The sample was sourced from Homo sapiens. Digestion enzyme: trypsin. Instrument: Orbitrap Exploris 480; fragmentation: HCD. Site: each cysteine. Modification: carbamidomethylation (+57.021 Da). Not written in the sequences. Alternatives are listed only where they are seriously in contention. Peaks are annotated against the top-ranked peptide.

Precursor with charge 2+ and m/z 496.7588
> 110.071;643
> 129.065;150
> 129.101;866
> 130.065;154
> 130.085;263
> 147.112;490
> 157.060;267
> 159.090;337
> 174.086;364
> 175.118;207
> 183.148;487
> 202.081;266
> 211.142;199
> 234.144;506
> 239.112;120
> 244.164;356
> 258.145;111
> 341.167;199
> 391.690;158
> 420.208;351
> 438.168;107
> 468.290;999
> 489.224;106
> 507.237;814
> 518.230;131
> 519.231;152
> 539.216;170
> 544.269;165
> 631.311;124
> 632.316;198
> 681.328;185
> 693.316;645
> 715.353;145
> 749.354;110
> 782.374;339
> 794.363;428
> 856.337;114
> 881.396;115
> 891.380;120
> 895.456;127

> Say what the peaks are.
147.112: y1+, 244.164: y2+, 544.269: y5+, 681.328: y6+, 341.167: y6++, 782.374: y7+, 391.690: y7++, 895.456: y8+, 211.142: b2+, 749.354: b7+, 129.101: y1-H2O+, 130.085: y1-NH3+, 183.148: a2+, 438.168: int HDGQ, 110.071: imm(H)

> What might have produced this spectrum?
PLTHDGQPK
Chance of being right: 0.99

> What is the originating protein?
HMG box transcription factor BBX (BBX, Q8WY36), residues 919 to 927.

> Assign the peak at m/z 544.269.
Peak at m/z 544.269, assigned y5+: the last 5 residues (DGQPK), charge 1+.